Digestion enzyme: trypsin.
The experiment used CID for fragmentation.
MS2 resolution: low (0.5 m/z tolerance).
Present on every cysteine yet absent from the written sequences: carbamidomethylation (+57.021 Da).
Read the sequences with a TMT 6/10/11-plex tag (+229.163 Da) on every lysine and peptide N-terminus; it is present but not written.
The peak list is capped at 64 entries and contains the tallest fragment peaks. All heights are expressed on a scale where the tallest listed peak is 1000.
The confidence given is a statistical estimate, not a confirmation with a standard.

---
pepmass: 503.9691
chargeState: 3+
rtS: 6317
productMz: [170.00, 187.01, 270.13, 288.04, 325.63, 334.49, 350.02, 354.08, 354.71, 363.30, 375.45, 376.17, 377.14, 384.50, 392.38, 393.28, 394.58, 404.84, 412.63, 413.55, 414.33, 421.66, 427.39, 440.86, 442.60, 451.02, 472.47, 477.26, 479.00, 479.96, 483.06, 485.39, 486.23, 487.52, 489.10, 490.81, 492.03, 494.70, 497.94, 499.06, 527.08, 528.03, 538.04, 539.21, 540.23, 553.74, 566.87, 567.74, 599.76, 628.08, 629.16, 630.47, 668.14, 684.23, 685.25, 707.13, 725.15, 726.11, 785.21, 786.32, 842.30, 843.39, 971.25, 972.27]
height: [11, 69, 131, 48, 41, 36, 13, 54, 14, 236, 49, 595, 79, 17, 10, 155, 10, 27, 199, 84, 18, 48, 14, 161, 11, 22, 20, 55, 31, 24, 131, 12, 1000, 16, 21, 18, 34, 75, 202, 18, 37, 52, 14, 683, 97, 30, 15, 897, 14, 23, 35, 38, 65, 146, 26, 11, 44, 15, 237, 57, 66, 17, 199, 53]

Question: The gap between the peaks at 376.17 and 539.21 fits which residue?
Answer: Observed 163.04, residue mass 163.06, matched to tyrosine (Y).

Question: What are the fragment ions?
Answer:
- 376.17: y1 +K
- 539.21: y2 +Y
- 270.13: y2++
- 668.14: y3 +E
- 725.15: y4 +G
- 363.30: y4++
- 684.23: b4
- 785.21: b5 +T
- 393.28: b5++
- 842.30: b6 +G
- 421.66: b6++
- 971.25: b7 +E
- 486.23: b7++
- 567.74: b8++ +Y
- 412.63: b6-H2O++
- 477.26: b7-H2O++
- 497.94: parent-H2O+++
- 377.14: y1 isotope
- 540.23: y2 isotope
- 685.25: b4 isotope
- 726.11: y4 isotope
- 786.32: b5 isotope
- 843.39: b6 isotope
- 972.27: b7 isotope

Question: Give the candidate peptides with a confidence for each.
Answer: LLDITGEYK 99%

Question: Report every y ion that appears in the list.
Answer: y1, y2, y3 and y4.